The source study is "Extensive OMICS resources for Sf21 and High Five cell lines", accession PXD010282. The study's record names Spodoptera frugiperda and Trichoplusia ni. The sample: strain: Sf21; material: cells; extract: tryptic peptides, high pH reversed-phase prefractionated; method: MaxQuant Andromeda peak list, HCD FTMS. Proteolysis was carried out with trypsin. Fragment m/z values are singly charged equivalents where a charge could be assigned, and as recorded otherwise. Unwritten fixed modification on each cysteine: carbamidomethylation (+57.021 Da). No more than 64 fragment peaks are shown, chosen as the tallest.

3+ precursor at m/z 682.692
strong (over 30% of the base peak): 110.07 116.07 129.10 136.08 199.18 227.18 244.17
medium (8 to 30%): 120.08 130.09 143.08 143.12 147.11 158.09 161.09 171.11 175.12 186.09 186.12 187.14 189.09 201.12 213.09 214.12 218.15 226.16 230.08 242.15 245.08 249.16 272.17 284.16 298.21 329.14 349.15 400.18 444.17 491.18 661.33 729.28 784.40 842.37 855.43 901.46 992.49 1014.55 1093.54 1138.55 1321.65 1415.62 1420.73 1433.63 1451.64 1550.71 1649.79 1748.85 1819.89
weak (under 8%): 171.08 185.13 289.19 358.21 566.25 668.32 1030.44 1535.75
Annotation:
imm. H 110.07
y_1-H2O 129.10
y_1-NH3 130.09
y_1 147.11
a_2 199.18
y_2-NH3 201.12
y_2 218.15
b_2 227.18
y_3 289.19
b_3 298.21
internal VND 329.14
internal NDVD 444.17
y_12^2 661.33
y_7 784.40
y_8 855.43
y_9 992.49
y_10 1093.54
y_12 1321.65
y_13 1420.73
y_14 1535.75
y_15 1649.79
y_16 1748.85
y_17 1819.89
Best candidate: LLAVNDVDITHATHEQAAK - 99%
Modified residues: none | Calculated monoisotopic mass: 2045.0542 Da | Backbone bonds with an ion: 13 of 18 | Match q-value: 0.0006